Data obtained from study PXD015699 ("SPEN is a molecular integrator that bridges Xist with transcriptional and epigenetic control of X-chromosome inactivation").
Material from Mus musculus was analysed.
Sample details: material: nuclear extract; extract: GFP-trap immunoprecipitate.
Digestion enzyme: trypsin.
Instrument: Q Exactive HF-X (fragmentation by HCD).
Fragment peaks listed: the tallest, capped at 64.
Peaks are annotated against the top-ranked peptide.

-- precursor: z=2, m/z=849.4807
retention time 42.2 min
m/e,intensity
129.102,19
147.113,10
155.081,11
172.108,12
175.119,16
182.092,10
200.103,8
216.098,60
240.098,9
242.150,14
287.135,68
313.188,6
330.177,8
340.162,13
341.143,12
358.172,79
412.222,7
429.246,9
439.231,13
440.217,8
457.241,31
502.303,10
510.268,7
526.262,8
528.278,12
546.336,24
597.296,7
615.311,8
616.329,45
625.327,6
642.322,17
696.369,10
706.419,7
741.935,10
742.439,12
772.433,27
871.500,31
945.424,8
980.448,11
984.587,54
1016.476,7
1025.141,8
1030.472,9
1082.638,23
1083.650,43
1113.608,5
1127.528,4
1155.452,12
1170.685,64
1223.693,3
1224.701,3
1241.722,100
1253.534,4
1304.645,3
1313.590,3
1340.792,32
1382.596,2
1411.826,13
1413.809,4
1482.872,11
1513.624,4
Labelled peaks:
* 129.102 = y1-18
* 147.113 = y1
* 172.108 = QA-28 internal
* 200.103 = QA internal
* 216.098 = b2
* 242.150 = AAV internal
* 287.135 = b3
* 313.188 = AAVA internal
* 330.177 = a4
* 340.162 = b4-18
* 341.143 = b4-17
* 358.172 = b4
* 429.246 = a5
* 439.231 = b5-18
* 440.217 = b5-17
* 457.241 = b5
* 510.268 = b6-18
* 528.278 = b6
* 597.296 = b7-18
* 615.311 = b7
* 616.329 = y6
* 696.369 = b8-18
* 706.419 = y14^2+
* 741.935 = y15^2+
* 742.439 = y15^2+ M+1
* 772.433 = y7
* 871.500 = y8
* 984.587 = y9
* 1082.638 = b11
* 1083.650 = y10
* 1170.685 = y11
* 1224.701 = y12-17
* 1241.722 = y12
* 1340.792 = y13
* 1411.826 = y14
* 1482.872 = y15
Assignment: SQAAVASVIVRPPSSTK
Reliability: secure
Lower-ranked matches: none close
Theoretical neutral mass: 1696.9472 Da | Share of listed intensity explained: 81% | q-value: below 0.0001 | Organism: Mus musculus